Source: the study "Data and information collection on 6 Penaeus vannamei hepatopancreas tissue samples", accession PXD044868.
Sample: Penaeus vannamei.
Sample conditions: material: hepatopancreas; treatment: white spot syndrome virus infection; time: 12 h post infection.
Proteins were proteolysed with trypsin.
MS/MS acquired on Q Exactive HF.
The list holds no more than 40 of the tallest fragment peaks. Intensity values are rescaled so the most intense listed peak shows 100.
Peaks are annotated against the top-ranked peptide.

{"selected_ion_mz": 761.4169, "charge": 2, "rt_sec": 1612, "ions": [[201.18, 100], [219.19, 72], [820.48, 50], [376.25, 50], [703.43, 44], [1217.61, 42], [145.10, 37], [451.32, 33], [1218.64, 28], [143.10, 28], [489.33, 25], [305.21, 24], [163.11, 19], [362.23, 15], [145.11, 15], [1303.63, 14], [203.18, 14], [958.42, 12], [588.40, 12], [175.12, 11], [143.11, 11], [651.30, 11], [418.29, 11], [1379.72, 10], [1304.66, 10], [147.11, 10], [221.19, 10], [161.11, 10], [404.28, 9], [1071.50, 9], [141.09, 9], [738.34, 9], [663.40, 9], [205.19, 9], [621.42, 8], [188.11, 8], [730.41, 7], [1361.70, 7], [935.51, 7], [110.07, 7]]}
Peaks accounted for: y1 451.32, y3 621.42, b1 362.23, b3 651.30, b4 738.34, b6 958.42, b7 1071.50, tag ion 305.21
Hits:
#1 (+304.21)-GC(+57.02)ESYGLK(+304.21): 0.90
Modified residues: an iTRAQ 8-plex tag on the N-terminus, carbamidomethylation on C2 and an iTRAQ 8-plex tag on K8 | Mass error: +4.9 ppm | Backbone bonds with an ion: 6 of 7 | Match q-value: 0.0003 | Species: Penaeus vannamei | Residues whose order the peaks leave open: C2-E3